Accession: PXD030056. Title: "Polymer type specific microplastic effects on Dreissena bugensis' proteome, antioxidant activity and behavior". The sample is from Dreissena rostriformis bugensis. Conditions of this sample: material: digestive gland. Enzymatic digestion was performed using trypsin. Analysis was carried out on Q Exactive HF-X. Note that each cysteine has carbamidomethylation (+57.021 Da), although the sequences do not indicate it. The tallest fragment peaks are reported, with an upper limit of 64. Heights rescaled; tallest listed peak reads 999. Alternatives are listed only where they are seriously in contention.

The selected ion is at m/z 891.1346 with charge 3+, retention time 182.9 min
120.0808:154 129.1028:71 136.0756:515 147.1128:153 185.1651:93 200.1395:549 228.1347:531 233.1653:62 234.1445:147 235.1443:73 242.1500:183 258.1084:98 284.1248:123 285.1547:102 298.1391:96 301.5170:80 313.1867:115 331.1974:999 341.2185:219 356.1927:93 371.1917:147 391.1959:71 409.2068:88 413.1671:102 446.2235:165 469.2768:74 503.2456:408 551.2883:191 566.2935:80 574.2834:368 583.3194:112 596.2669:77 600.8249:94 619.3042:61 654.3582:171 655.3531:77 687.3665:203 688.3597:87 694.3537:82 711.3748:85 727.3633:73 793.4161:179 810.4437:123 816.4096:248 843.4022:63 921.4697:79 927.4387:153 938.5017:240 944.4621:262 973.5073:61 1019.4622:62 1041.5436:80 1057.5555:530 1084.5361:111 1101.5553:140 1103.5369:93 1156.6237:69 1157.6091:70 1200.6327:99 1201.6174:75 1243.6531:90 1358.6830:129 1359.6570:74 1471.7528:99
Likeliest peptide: NIIQNAGVQYVLDSVIQELAGDPSK (high)
PTMs: none; Precursor error: -1.7 ppm; Bonds covered: 23 of 24; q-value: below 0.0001; Observed mass: 2670.382 Da
Matched peaks: 147.1128 (y1), 234.1445 (y2), 331.1974 (y3), 446.2235 (y4), 503.2456 (y5), 574.2834 (y6), 687.3665 (y7), 816.4096 (y8), 944.4621 (y9), 1057.5555 (y10), 1156.6237 (y11), 1243.6531 (y12), 1358.6830 (y13), 1471.7528 (y14), 228.1347 (b2), 341.2185 (b3), 469.2768 (b4), 583.3194 (b5), 654.3582 (b6), 711.3748 (b7), 810.4437 (b8), 938.5017 (b9), 1101.5553 (b10), 1200.6327 (b11), 129.1028 (y1-H2O), 313.1867 (y3-H2O), 927.4387 (y9-NH3), 566.2935 (b5-NH3), 694.3537 (b7-NH3), 793.4161 (b8-NH3), 921.4697 (b9-NH3), 1084.5361 (b10-NH3), 200.1395 (a2), 242.1500 (internal IQ), 258.1084 (internal QE), 285.1547 (internal GVQ), 356.1927 (internal IQN), 371.1917 (internal IQE), 391.1959 (internal VQY), 136.0756 (Y immonium)